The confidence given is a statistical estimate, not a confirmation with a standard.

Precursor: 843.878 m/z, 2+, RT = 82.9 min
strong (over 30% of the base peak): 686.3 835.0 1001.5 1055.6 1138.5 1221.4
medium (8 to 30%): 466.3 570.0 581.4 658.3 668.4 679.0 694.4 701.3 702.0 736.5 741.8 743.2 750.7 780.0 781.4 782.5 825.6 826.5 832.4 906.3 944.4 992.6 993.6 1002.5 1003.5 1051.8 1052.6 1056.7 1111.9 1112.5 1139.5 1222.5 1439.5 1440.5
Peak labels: 466.3 (y4); 570.0 (y10^2); 581.4 (y5); 658.3 (a7); 679.0 (y12^2); 686.3 (b7); 694.4 (y6); 736.5 (y13^2); 743.2 (b8); 780.0 (y14^2); 781.4 (y7); 782.5 (y7 isotope); 835.0 (p-H2O^2); 906.3 (b9); 944.4 (y8); 1001.5 (y9); 1002.5 (y9 isotope); 1138.5 (y10); 1139.5 (y10 isotope); 1221.4 (b12); 1222.5 (b12 isotope); 1439.5 (b14); 1440.5 (b14 isotope)
Possible sequences:
1. GASDSMHGYSLDFATK (0.99)
Modifications: none | Matched intensity: 62% | Cleavages seen: 11 of 15 | Observed mass: 1685.741 Da | Order not fixed by the main ion series: G1-A2, S5-M6, F13-A14, T15-K16

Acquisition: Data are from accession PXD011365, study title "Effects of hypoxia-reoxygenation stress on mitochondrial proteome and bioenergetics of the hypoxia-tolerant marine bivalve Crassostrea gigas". Sample source (organism): Magallana gigas. Recorded for this sample: material: gill mitochondria; extract: phosphoprotein-enriched mitochondrial proteins. Digest: trypsin. Fragmentation = CID. Low-resolution MS/MS; allow 0.5 m/z on fragment masses.